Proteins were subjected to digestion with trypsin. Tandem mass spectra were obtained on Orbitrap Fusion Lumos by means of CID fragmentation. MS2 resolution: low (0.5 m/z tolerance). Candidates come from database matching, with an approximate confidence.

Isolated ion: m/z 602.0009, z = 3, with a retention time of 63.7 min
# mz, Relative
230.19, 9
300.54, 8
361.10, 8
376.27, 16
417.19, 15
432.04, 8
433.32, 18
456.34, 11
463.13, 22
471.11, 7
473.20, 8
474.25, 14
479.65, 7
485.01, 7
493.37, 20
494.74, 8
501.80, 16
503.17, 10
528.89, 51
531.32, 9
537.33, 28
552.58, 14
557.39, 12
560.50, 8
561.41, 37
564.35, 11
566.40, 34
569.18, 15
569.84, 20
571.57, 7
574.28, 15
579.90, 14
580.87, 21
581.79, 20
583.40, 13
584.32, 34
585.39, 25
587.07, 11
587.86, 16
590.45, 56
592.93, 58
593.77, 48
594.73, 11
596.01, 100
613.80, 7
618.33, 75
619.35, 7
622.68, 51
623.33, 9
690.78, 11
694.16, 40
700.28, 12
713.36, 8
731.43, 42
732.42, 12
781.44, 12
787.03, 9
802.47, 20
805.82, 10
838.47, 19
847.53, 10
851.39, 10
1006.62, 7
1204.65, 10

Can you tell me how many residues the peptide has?
15 residues in total.

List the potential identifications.
QNK(+229.16)PTGFALGSIEGR
Est. probability: 99%

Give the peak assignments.
361.10 y3, 456.34 y4-H2O, 474.25 y4, 494.74 y10-H2O++, 501.80 b7++, 537.33 b8++, 561.41 y5, 583.40 b3-NH3, 596.01 p-H2O+++, 618.33 y6, 619.35 y6 iso1, 622.68 b10++, 731.43 y7, 732.42 y7 iso1, 781.44 y13++ or b5-NH3, 787.03 b13++, 802.47 y8, 838.47 y14++ or b6-NH3, 1006.62 y10, 1204.65 y12

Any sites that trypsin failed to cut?
No missed sites.

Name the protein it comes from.
mRNA export factor RAE1 (RAE1, P78406), residues 225 to 239.

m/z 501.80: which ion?
m/z 501.80 corresponds to b7++, i.e. the first 7 residues (QNKPTGF), charge 2+.